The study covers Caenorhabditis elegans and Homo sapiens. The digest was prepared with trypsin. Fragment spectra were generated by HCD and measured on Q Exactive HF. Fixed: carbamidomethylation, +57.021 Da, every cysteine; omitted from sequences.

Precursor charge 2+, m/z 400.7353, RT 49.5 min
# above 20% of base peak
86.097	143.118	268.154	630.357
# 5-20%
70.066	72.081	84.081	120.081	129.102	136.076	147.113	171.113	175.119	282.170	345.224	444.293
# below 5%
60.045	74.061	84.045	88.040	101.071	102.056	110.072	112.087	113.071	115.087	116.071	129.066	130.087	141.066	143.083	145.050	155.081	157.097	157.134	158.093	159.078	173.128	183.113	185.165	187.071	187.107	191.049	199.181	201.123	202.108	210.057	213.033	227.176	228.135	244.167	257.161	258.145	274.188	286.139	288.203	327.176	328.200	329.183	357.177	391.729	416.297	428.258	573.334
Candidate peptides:
  GLGEVAVR (confidence 99%)
Modifications: none
Chemical formula: C34H61N11O11
Monoisotopic mass: 799.4552 Da
Precursor error: +1.1 ppm
Bond coverage: 6 of 7
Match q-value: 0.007
From protein: NADH dehydrogenase [ubiquinone] 1 alpha subcomplex subunit 9, mitochondrial (nduf-9, Q9N3H3)
Protein's organism: Caenorhabditis elegans
Peak labels:
72.081: V immonium
84.045: E-H2O immonium
86.097: L/I immonium
102.056: E immonium
112.087: R-NH3 immonium
143.118: a2
158.093: y1-NH3
171.113: b2
175.119: y1
228.135: b3
257.161: y2-NH3
274.188: y2
286.139: internal GEV
328.200: y3-NH3
329.183: a4
345.224: y3
357.177: b4
391.729: prec-H2O++
444.293: y4
573.334: y5
630.357: y6